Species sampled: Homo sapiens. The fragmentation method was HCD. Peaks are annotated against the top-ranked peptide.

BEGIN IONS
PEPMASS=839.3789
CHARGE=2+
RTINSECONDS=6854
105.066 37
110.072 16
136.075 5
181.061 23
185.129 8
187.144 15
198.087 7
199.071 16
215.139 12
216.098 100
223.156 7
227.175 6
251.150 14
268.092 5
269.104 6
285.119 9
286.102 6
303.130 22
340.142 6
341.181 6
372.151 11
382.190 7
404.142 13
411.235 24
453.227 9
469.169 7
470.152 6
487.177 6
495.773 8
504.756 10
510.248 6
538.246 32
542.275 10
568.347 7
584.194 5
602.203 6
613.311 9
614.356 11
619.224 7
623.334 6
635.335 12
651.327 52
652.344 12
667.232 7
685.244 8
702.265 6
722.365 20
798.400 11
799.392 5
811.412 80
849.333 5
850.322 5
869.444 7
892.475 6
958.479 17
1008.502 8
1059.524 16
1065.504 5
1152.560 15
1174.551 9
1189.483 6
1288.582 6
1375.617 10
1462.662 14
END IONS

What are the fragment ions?
y4 = 411.235, y5 +M = 542.275, y6 +A = 613.311, y8 +PT = 811.412, y9 +F = 958.479, y10 +T = 1059.524, y11 +D = 1174.551, y12 +N = 1288.582, y13 +S = 1375.617, y14 +S = 1462.662, b2 +SQ = 216.098, b3 +S = 303.130, b6 +SND = 619.224, b2-H2O = 198.087, b2-NH3 = 199.071, b3-H2O = 285.119, b3-NH3 = 286.102, b4-H2O = 372.151, b5-NH3 = 487.177, b6-NH3 = 602.203, b7-H2O = 702.265, b8-H2O = 849.333, b8-NH3 = 850.322, int IA = 185.129, int HI-CO = 223.156, int HI = 251.150, int MH = 269.104, int AMH = 340.142, int MHI = 382.190, int SSND = 404.142, int AMHI = 453.227, int PTAMH = 538.246, int PTAMHI = 651.327, imm. H = 110.072

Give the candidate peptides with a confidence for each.
SQSSNDTFPTAMHIAA
P(correct): 99%
Next best: -

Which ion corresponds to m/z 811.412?
mz=811.412; ion=y8; description=the last 8 residues (PTAMHIAA), charge 1+